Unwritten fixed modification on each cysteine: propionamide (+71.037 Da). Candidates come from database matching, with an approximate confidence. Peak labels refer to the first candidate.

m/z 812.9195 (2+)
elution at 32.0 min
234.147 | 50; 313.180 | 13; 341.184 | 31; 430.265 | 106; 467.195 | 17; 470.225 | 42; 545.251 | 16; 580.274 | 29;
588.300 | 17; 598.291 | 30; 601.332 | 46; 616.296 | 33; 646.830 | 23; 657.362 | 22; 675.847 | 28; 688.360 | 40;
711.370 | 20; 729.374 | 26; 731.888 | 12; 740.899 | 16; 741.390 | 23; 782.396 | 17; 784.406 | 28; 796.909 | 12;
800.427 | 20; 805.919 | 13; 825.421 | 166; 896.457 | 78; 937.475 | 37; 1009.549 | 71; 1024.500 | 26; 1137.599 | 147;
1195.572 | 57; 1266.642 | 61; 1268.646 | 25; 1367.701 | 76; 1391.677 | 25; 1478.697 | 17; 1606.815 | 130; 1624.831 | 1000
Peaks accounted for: {"234.15": "y2 +SK", "430.27": "y4 +PV", "601.33": "y6 +GN", "688.36": "y7 +S", "825.42": "y8 +H", "896.46": "y9 +A", "1009.55": "y10 +L", "1137.60": "y12 +GA", "1266.64": "y13 +E", "1367.70": "y14 +T", "740.90": "y15++ +L", "784.41": "y16++ +S", "545.25": "b6", "616.30": "b7 +A", "729.37": "b8 +L", "800.43": "b9 +A", "937.48": "b10 +H", "1024.50": "b11 +S", "1195.57": "b13 +GN", "598.29": "b13++", "1391.68": "b15 +PV", "1478.70": "b16 +S", "675.85": "y14-NH3++", "731.89": "y15-H2O++", "341.18": "b4-H2O", "470.23": "b5-H2O", "711.37": "b8-H2O", "782.40": "b9-H2O", "588.30": "a7", "1624.83": "parent"}
ID: GSLTEGALAHSGNPVSK
Posterior probability: 99%
Modifications: none
Calculated mass: 1623.8216 Da
Explained intensity: 88%
Cleavages seen: 14 of 16
Species: Homo sapiens
Neutral mass: 1623.824 Da
Residues the ladder does not order: G12-N13, P14-V15

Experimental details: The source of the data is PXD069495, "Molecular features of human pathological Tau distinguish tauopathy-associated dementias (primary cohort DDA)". The sample was taken from Homo sapiens. Digestion: trypsin. Note that the instrument was timsTOF Pro.